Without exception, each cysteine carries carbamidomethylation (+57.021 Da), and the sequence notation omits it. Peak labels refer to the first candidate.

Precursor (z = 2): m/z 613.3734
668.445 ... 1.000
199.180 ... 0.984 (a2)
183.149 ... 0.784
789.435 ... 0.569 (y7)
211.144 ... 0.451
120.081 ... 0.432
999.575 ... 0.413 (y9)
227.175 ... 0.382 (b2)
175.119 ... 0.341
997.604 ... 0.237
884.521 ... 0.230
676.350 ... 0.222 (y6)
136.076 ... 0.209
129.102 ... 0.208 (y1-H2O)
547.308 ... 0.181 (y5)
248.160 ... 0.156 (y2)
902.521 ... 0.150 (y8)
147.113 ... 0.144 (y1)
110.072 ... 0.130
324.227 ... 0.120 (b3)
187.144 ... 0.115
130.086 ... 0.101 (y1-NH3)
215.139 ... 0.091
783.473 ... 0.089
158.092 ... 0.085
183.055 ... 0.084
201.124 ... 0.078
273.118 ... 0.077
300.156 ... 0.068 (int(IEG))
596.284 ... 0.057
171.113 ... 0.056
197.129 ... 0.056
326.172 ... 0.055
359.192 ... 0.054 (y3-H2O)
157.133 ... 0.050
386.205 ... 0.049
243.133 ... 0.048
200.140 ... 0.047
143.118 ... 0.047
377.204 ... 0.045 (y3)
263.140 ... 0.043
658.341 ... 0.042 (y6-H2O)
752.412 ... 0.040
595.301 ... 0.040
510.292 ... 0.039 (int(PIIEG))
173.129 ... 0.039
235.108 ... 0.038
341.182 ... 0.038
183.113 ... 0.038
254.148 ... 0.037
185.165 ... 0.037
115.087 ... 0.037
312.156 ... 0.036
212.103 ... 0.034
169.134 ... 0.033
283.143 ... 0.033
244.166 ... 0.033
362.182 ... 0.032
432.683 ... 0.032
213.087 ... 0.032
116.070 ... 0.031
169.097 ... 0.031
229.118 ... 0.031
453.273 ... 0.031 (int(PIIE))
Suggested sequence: LLPIIEGLETK
Conf.: 99%
Lower-ranked matches: none close
PTMs: none | Chemical formula: C57H100N12O17 | Calculated monoisotopic mass: 1224.7329 Da | Precursor error: -0.6 ppm | Intensity explained: 41% | Cleavages seen: 8 of 10 | Observed mass: 1224.732 Da

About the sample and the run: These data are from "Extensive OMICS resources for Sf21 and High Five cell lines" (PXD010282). Species listed for the study: Spodoptera frugiperda and Trichoplusia ni. The sample: strain: Sf21; material: cells; extract: tryptic peptides, high pH reversed-phase prefractionated; method: MaxQuant Andromeda peak list, HCD FTMS. The proteins had been digested by trypsin. Fragment m/z values are singly charged equivalents where a charge could be assigned, and as recorded otherwise.